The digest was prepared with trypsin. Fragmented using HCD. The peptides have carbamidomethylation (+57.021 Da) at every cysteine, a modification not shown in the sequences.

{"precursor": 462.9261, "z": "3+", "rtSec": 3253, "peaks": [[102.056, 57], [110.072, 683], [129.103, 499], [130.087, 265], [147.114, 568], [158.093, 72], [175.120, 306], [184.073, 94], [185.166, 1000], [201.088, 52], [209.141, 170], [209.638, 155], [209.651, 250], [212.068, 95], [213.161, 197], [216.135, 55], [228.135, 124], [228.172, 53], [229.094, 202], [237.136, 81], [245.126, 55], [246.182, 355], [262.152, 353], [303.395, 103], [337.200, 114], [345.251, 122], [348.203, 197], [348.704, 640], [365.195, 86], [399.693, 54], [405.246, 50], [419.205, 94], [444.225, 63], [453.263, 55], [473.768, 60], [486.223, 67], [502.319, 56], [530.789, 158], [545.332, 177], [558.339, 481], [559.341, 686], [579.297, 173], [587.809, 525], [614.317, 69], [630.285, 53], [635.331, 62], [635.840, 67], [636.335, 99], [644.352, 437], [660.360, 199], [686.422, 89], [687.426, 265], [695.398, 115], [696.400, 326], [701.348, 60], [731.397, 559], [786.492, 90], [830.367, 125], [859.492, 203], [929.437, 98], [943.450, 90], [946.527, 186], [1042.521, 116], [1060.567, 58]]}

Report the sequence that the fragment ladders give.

The precursor, m/z 462.9261 with charge state 3+, has neutral mass 1385.756 Da.

Series: y; read from: C-terminus; start: water plus a proton (19.018):
y1 147.114: +128.096 = K
y2 246.182: +99.068 = V
y3 345.251: +99.069 = V
y5 545.332: +200.081 = possibly A + E
y6 660.360: +115.028 = D
y7 731.397: +71.037 = A
y8 859.492: +128.095 = K
y9 946.527: +87.035 = S
y10 1060.567: +114.040 = N
Going from the last y ion to the whole peptide (MH+): 326.20 = a stretch that the mass alone does not identify

b series (read from the N-terminus; start 1.007, a proton):
b2 213.161: +212.154 = possibly L/I + V
b ion 1042.521: +829.360 = a stretch that the mass alone does not identify
End of the b ladder to MH+ - H2O: 326.23 = a stretch that the mass alone does not identify

Given the precursor mass, the b ion at 213.161 and the y ion at 1060.567 break bonds that are 114.04 apart: N

These singly charged ions give only part of the sequence: [212.154]NNSKAD[200.081]VVK.

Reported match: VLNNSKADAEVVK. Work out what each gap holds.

Gap 212.154 -> VL (212.152)
Gap 200.081 -> AE (200.080)
Its calculated mass is 1385.751 Da, and the precursor gives 1385.756.

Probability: 0.99
Ions assigned: immonium E = 102.056, y1-H2O+ = 129.103, y1-NH3+ = 130.087, y1+ = 147.114, a2+ = 185.166, int(AE) = 201.088, b2+ = 213.161, int(SK) = 216.135, int(LN) = 228.135, y2-H2O+ = 228.172, int(NN) = 229.094, y2+ = 246.182, y3+ = 345.251, int(NNSK) = 444.225, y9++ = 473.768, y10++ = 530.789, y5+ = 545.332, y11-NH3++ = 579.297, y11++ = 587.809, y12-NH3++ = 635.840, y12++ = 644.352, y6+ = 660.360, y7+ = 731.397, y8+ = 859.492, y9+ = 946.527, b10+ = 1042.521, y10+ = 1060.567